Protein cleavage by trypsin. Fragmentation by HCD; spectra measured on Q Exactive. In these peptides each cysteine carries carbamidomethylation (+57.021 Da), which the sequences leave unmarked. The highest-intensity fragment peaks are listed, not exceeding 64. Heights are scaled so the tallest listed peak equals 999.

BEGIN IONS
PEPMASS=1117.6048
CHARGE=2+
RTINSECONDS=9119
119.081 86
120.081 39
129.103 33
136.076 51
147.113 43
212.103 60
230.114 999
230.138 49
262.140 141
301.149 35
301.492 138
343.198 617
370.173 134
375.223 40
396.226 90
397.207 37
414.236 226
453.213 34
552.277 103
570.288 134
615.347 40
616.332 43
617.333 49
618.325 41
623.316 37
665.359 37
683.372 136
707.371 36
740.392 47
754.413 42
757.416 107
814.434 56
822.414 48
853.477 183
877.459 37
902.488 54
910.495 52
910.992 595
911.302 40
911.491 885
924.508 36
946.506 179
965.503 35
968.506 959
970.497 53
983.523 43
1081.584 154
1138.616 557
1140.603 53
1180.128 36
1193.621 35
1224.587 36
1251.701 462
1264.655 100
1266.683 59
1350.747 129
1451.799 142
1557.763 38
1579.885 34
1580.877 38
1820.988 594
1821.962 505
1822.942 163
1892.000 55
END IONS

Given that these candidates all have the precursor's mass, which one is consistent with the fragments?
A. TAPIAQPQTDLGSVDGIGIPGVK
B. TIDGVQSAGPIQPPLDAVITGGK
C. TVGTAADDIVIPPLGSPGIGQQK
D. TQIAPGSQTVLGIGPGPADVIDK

(D)
Matched b and y ion counts: 2 for A, 3 for B, 3 for C and 22 for D.

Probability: 0.99
Identified fragments:
  129.103 y1-H2O
  147.113 y1
  212.103 b2-H2O
  230.114 b2
  262.140 y2
  343.198 b3
  370.173 int. PGSQ
  375.223 y3
  396.226 b4-H2O
  397.207 b4-NH3
  414.236 b4
  570.288 int. PGSQTV
  617.333 y13-H2O²⁺
  740.392 y7-NH3
  757.416 y7
  814.434 y8
  902.488 y19-NH3²⁺
  910.992 y19²⁺
  911.491 y9
  946.506 y20²⁺
  965.503 b10-H2O
  968.506 y10
  983.523 b10
  1081.584 y11
  1138.616 y12
  1251.701 y13
  1266.683 b13
  1350.747 y14
  1451.799 y15
  1579.885 y16
  1580.877 y16 isotope
  1820.988 y19
  1892.000 y20